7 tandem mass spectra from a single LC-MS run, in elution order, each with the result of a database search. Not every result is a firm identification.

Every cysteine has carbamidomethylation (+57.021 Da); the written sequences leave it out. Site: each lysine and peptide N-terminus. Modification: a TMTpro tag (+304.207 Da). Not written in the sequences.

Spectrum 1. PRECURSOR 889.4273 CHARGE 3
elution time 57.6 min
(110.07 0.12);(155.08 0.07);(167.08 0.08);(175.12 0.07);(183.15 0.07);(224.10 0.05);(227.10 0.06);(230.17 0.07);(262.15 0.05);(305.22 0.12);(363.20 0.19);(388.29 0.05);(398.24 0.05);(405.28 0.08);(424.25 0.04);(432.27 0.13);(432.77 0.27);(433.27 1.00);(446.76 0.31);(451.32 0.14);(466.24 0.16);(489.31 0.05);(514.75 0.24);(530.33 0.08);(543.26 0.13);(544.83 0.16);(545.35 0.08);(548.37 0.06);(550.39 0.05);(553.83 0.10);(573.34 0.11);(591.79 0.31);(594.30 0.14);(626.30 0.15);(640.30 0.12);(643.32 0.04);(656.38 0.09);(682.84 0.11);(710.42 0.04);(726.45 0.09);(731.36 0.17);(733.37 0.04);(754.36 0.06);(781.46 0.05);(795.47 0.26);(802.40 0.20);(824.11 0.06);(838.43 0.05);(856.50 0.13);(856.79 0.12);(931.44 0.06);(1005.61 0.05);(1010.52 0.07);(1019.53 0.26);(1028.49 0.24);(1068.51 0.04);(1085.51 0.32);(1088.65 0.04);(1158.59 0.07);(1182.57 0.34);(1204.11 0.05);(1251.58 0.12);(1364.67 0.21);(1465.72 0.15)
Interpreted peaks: 110.07 = immonium H; 155.08 = PG internal; 175.12 = y1; 227.10 = PE internal; 262.15 = y2; 305.22 = whole tag; 405.28 = a1; 433.27 = b1; 466.24 = y4; 514.75 = y9^2+; 530.33 = b2; 543.26 = y10^2+; 591.79 = y11^2+; 594.30 = y5; 626.30 = y12-98^2+; 682.84 = y13-98^2+; 726.45 = b4; 731.36 = y6; 733.37 = y14-98^2+; 795.47 = b5-98; 802.40 = y7; 838.43 = y16-98^2+; 931.44 = y8; 1005.61 = b7-98; 1028.49 = y9; 1068.51 = y20-98^2+; 1085.51 = y10; 1182.57 = y11; 1251.58 = y12-98; 1364.67 = y13-98; 1465.72 = y14-98
Top candidate: QPPVS[+79.9663]PLTLS[+79.9663]PGPEAHQGFSR (prob. 99%)

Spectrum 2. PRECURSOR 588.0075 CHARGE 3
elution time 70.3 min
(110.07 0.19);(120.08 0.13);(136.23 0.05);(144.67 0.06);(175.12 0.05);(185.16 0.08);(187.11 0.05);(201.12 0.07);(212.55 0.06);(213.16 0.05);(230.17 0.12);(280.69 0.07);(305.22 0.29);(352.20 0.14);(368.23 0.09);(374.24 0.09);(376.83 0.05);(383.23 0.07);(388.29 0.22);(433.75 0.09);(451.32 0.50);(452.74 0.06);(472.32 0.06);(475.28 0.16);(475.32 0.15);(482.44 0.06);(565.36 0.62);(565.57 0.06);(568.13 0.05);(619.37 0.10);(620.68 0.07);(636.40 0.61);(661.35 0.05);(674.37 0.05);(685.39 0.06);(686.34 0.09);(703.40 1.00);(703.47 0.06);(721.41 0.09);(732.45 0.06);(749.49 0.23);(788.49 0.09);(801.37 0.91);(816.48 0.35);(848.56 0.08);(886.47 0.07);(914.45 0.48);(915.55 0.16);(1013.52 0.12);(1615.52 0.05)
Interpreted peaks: 185.16 = IV-28 internal; 213.16 = IV internal; 305.22 = whole tag; 451.32 = y1; 475.28 = b2-98; 565.36 = y2; 619.37 = y3-17; 636.40 = y3; 686.34 = b3; 703.40 = b4-98; 732.45 = y4-17; 749.49 = y4; 801.37 = b4; 816.48 = b5-98; 848.56 = y5; 886.47 = a5; 914.45 = b5; 915.55 = b6-98; 1013.52 = b6
Top candidate: S[+79.9663]TLDIVLANK (prob. 85%); else ST[+79.9663]LDIVLANK (prob. 15%)
These differ only in where the modification sits.

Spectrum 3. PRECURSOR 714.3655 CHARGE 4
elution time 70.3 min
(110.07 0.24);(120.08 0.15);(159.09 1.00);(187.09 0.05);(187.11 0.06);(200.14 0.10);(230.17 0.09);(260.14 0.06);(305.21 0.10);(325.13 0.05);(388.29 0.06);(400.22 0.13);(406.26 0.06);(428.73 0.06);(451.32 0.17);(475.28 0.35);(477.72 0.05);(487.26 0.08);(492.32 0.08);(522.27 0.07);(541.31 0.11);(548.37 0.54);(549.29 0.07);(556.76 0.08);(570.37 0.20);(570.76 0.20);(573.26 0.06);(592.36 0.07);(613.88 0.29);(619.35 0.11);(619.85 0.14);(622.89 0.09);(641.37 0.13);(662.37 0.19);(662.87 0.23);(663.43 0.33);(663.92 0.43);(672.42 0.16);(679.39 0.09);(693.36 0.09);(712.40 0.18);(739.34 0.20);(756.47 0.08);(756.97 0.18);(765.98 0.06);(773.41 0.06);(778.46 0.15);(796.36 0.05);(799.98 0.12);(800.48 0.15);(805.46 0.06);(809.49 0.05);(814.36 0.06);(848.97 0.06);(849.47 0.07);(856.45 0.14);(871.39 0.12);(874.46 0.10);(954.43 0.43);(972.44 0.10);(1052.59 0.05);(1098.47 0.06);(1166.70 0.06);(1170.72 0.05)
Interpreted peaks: 159.09 = immonium W; 187.11 = SV internal; 305.21 = whole tag; 406.26 = b1; 451.32 = y1; 475.28 = b2-98; 492.32 = y6-98^2+; 541.31 = y6^2+; 548.37 = y2; 570.37 = y8-98^2+; 573.26 = b2; 613.88 = y9-98^2+; 619.35 = y8^2+; 619.85 = y8^2+ M+1; 662.87 = y9^2+; 712.40 = y10^2+; 739.34 = b4-18; 756.47 = y12-98^2+; 773.41 = b6-98; 796.36 = b5-18; 799.98 = y13-98^2+; 800.48 = y13-98^2+ M+1; 805.46 = y12^2+; 814.36 = b5; 848.97 = y13^2+; 849.47 = y13^2+ M+1; 871.39 = b6; 874.46 = b7-98; 954.43 = b7-18; 972.44 = b7
Top candidate: TS[+79.9663]PSGGTWSSVVSGVPRLS[+79.9663]PK (prob. 98%)

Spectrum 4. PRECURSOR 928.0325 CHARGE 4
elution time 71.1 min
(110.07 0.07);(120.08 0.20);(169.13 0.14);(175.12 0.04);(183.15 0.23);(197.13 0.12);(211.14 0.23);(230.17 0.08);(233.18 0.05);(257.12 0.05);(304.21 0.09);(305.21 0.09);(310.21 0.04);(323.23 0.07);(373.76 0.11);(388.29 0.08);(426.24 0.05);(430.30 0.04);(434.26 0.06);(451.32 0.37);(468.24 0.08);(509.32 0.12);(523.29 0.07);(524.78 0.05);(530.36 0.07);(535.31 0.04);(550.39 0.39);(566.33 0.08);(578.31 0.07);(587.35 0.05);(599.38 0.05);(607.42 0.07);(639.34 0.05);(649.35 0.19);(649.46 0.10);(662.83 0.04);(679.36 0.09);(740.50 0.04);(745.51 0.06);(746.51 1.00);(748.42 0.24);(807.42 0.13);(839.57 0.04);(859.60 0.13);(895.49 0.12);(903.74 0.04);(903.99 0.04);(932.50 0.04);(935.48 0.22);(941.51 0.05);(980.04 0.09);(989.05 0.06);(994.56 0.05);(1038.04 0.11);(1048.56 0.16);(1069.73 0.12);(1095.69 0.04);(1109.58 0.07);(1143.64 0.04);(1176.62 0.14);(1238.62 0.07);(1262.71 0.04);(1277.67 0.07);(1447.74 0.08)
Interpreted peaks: 169.13 = PV-28 internal; 183.15 = PL-28 internal; 197.13 = PV internal; 211.14 = PL internal; 257.12 = QQ internal; 305.21 = whole tag; 310.21 = PLV internal; 373.76 = y4^2+; 430.30 = y5^2+; 434.26 = b1; 451.32 = y1; 530.36 = PK internal; 550.39 = y2; 566.33 = PLVQQ internal; 578.31 = b3; 649.46 = y3; 679.36 = b4; 740.50 = PKPL internal; 746.51 = y4; 807.42 = b5; 839.57 = PKPLV internal; 859.60 = y5; 935.48 = b6; 989.05 = b13-98^2+; 1038.04 = b13^2+; 1048.56 = b7; 1069.73 = y7; 1143.64 = b16-98^2+; 1176.62 = b8; 1277.67 = b9; 1447.74 = b11-98
Top candidate: EGSTQQLQTTS[+79.9663]PKPLVQQPILPVVK (prob. 90%); else EGSTQQLQTT[+79.9663]SPKPLVQQPILPVVK (prob. 10%)
These differ only in where the modification sits.

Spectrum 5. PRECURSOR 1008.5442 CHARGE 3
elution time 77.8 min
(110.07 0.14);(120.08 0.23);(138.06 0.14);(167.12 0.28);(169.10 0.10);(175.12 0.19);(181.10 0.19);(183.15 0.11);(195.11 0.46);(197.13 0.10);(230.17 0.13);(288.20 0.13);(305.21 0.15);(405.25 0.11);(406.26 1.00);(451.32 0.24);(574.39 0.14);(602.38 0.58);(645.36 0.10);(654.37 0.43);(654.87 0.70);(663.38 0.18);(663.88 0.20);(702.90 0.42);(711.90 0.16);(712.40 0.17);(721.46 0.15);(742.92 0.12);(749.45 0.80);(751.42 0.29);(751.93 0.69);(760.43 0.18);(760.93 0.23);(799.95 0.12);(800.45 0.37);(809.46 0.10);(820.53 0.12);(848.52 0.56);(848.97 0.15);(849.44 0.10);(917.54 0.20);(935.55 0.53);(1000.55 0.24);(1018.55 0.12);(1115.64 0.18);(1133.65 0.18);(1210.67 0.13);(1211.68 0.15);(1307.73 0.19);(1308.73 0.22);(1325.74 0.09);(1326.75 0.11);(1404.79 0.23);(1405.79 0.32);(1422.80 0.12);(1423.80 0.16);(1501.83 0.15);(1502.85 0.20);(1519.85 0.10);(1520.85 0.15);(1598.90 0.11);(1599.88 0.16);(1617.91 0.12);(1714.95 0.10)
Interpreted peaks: 120.08 = immonium F; 167.12 = PP-28 internal; 175.12 = y1; 195.11 = PP internal; 197.13 = PV internal; 288.20 = y2; 305.21 = whole tag; 405.25 = PPPL internal; 406.26 = b1; 574.39 = a3; 602.38 = b3; 654.37 = y13-18^2+; 663.38 = y13^2+; 663.88 = y13^2+ M+1; 702.90 = y14-18^2+; 711.90 = y14^2+; 712.40 = y14^2+ M+1; 721.46 = a4; 749.45 = b4; 751.42 = y15-18^2+; 760.43 = y15^2+; 760.93 = y15^2+ M+1; 799.95 = y16-18^2+; 820.53 = a5; 848.52 = b5; 848.97 = y17-17^2+; 917.54 = b6-18; 935.55 = b6; 1000.55 = y10-18; 1018.55 = y10; 1115.64 = b8-98; 1307.73 = y13-18; 1308.73 = y13-18 M+1; 1325.74 = y13; 1326.75 = y13 M+1; 1404.79 = y14-18; 1405.79 = y14-18 M+1; 1422.80 = y14; 1423.80 = y14 M+1; 1501.83 = y15-18; 1502.85 = y15-18 M+1; 1519.85 = y15; 1520.85 = y15 M+1; 1598.90 = y16-18; 1599.88 = y16-17
Top candidate: TPVFVSPT[+79.9663]PPPPPPPLPSALSTSSLR (prob. 70%); else TPVFVSPTPPPPPPPLPSALS[+79.9663]TSSLR (prob. 5%); else TPVFVSPTPPPPPPPLPS[+79.9663]ALSTSSLR (prob. 5%)
These differ only in where the modification sits.

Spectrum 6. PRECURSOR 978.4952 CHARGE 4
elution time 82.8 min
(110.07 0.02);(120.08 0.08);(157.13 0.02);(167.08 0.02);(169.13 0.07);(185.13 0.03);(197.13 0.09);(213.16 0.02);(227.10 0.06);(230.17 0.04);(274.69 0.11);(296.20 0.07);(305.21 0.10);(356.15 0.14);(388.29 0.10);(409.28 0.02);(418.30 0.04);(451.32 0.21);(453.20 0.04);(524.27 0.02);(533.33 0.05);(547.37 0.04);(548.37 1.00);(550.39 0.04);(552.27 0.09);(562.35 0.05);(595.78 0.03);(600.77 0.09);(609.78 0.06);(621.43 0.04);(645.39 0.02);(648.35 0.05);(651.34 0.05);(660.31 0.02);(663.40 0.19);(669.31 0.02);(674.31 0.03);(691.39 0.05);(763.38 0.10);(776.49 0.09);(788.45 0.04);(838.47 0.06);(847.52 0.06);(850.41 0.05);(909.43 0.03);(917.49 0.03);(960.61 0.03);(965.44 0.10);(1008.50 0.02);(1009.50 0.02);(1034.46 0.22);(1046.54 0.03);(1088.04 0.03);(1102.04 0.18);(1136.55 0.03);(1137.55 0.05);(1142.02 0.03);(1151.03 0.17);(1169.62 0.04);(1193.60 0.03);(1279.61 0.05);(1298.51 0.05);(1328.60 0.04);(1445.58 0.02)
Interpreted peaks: 120.08 = immonium F; 157.13 = LA-28 internal; 169.13 = PV-28 internal; 185.13 = LA internal; 197.13 = PV internal; 213.16 = VL internal; 227.10 = PE internal; 274.69 = y2^2+; 296.20 = PVV internal; 305.21 = whole tag; 356.15 = PEE internal; 409.28 = PVVL internal; 418.30 = b1; 451.32 = y1; 453.20 = PEEP internal; 533.33 = b2; 548.37 = y2; 552.27 = PEEPV internal; 562.35 = EK internal; 645.39 = y3-18; 648.35 = b3; 651.34 = PEEPVV internal; 663.40 = y3; 691.39 = EEK internal; 763.38 = b4; 776.49 = y4; 788.45 = EEKP internal; 838.47 = FEEK internal; 847.52 = y5; 850.41 = b5; 960.61 = y6; 965.44 = b6; 1034.46 = b7-98; 1102.04 = b14-98^2+; 1142.02 = b14-18^2+; 1151.03 = b14^2+; 1279.61 = b17-98^2+; 1298.51 = b9-18; 1328.60 = b17^2+; 1445.58 = b10-18
Top candidate: LDDDSDS[+79.9663]PSFFEEKPEEPVVLALDPK (prob. 98%)

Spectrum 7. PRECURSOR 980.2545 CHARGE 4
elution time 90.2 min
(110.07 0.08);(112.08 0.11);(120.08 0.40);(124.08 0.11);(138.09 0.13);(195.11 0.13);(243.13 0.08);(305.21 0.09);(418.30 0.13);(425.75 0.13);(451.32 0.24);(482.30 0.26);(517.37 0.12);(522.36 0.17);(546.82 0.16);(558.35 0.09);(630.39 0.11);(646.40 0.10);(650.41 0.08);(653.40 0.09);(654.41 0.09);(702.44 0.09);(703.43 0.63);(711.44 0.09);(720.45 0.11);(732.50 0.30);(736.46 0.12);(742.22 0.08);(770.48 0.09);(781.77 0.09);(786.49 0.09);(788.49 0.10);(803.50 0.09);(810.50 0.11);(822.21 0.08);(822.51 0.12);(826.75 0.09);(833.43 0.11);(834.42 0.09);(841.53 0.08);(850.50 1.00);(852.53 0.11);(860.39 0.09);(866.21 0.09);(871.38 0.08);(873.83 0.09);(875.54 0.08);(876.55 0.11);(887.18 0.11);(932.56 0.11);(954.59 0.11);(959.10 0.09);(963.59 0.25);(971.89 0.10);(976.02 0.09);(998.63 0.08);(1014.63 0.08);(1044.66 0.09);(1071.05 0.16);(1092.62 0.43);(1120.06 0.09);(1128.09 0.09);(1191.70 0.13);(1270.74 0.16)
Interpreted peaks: 110.07 = immonium H; 120.08 = immonium F; 243.13 = LE internal; 305.21 = whole tag; 418.30 = b1; 451.32 = y1; 517.37 = b2; 522.36 = y2; 703.43 = b4; 732.50 = y4; 822.51 = a5; 850.50 = b5; 932.56 = y6-98; 963.59 = b6; 1071.05 = y16-98^2+; 1092.62 = b7; 1120.06 = y16^2+; 1128.09 = y17-98^2+; 1191.70 = b8; 1270.74 = y9-98
Top candidate: LVGEFLEVTCINPTFICDHPQIMS[+79.9663]PLAK (prob. 99%)

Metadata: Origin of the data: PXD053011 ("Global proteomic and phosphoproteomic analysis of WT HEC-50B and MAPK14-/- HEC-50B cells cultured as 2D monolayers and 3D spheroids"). The sample was sourced from Homo sapiens. Sample details: strain: HEC-50B; material: cells; time: 12 days culture; extract: phosphopeptides (Fe-NTA enrichment); mixed conditions: wild type and MAPK14 knockout, 2D monolayer and 3D spheroid; fraction: 3. Protease for the digest: trypsin. Precursors were fragmented using HCD; instrument: Orbitrap Exploris 480.